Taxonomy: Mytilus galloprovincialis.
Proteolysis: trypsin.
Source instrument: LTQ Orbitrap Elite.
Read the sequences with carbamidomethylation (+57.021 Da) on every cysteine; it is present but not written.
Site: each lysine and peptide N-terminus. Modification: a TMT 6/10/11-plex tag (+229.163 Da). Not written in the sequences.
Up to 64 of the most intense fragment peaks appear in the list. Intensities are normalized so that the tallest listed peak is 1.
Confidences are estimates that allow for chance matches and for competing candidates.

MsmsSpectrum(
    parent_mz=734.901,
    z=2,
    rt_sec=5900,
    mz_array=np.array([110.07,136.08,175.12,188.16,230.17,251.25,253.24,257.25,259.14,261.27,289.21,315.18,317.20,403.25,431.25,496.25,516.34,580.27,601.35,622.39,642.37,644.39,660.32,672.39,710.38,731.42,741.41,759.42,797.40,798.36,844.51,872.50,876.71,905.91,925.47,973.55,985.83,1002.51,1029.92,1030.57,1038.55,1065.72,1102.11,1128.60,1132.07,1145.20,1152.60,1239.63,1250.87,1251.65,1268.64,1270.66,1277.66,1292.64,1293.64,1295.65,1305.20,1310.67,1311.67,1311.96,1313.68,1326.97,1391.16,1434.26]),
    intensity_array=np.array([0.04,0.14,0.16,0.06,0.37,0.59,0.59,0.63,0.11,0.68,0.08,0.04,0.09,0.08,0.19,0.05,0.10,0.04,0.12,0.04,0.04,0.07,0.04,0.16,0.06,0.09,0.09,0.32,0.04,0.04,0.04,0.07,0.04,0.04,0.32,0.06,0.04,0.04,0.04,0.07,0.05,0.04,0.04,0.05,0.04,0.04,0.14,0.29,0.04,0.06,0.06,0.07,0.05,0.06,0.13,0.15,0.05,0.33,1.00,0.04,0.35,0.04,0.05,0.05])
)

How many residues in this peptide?
A total of 12 residues.

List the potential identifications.
SNIGASITGYTR, high

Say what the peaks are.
{"136.08": "imm(Y)", "175.12": "y1", "230.17": "tag ion", "259.14": "y2-NH3", "289.21": "a1", "317.20": "b1", "403.25": "a2", "431.25": "b2", "496.25": "y4", "516.34": "a3", "580.27": "y5-NH3", "601.35": "b4", "644.39": "a5", "672.39": "b5", "710.38": "y6", "731.42": "a6", "741.41": "b6-H2O", "759.42": "b6", "797.40": "y7", "844.51": "a7", "872.50": "b7", "925.47": "y9", "973.55": "b8", "1030.57": "b9", "1038.55": "y10", "1152.60": "y11", "1277.66": "b11-NH3"}

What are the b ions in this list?
b1, b2, b4, b5, b6, b7, b8 and b9.

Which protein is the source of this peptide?
Cathepsin L (MGAL_10B040141, A0A8B6E8W0), residues 493 to 504 (other genes whose proteins hold it: 1).

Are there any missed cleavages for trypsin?
There are none.